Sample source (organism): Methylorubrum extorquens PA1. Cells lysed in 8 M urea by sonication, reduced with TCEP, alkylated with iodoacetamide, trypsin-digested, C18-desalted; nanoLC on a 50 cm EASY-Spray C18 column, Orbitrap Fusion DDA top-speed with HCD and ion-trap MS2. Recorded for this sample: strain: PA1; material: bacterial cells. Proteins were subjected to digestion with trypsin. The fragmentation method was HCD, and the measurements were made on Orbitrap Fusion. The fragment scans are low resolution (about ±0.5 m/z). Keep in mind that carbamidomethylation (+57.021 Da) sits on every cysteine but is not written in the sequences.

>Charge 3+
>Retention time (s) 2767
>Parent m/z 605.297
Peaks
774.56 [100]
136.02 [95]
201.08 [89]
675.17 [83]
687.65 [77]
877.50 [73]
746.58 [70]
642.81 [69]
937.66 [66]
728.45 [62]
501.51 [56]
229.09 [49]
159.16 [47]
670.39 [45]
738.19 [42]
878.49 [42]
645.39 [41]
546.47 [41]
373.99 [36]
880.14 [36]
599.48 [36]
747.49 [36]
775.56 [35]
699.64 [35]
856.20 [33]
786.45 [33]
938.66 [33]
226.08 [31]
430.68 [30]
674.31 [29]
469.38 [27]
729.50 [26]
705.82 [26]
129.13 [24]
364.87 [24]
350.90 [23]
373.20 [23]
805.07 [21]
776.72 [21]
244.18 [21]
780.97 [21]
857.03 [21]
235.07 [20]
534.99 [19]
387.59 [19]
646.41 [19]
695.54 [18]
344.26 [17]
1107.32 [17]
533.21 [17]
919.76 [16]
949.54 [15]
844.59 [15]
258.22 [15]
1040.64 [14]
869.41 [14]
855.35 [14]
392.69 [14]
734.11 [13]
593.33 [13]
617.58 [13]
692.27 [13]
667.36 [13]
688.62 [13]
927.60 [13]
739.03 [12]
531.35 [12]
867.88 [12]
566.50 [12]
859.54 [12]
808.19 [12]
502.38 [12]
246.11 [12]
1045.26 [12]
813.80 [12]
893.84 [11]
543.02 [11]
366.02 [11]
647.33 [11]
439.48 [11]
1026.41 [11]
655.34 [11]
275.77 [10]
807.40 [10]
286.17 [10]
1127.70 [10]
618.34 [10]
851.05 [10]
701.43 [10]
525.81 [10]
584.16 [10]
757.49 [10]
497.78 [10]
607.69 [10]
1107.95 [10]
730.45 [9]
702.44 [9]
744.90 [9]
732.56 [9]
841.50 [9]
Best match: REEMVTMYSWTRPK - near certain, 99%
PTMs: none
Molecular formula: C79H124N22O23S2
Calculated monoisotopic mass: 1812.8651 Da
Intensity explained: 45%
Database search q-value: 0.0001
Labelled peaks: 136.02 -> imm(Y), 159.16 -> imm(W), 201.08 -> y3^2+, 244.18 -> y2, 258.22 -> a2, 286.17 -> b2, 373.99 -> b6^2+, 439.48 -> b7^2+, 469.38 -> y7^2+, 501.51 -> y4, 502.38 -> y4 isotope, 534.99 -> y8^2+, 546.47 -> b4, 599.48 -> prec-H2O^3+, 645.39 -> b5, 646.41 -> b5 isotope, 687.65 -> y5, 688.62 -> y5 isotope, 746.58 -> b6, 747.49 -> b6 isotope, 774.56 -> y6, 775.56 -> y6 isotope, 877.50 -> b7, 878.49 -> b7 isotope, 937.66 -> y7, 938.66 -> y7 isotope, 1040.64 -> b8, 1127.70 -> b9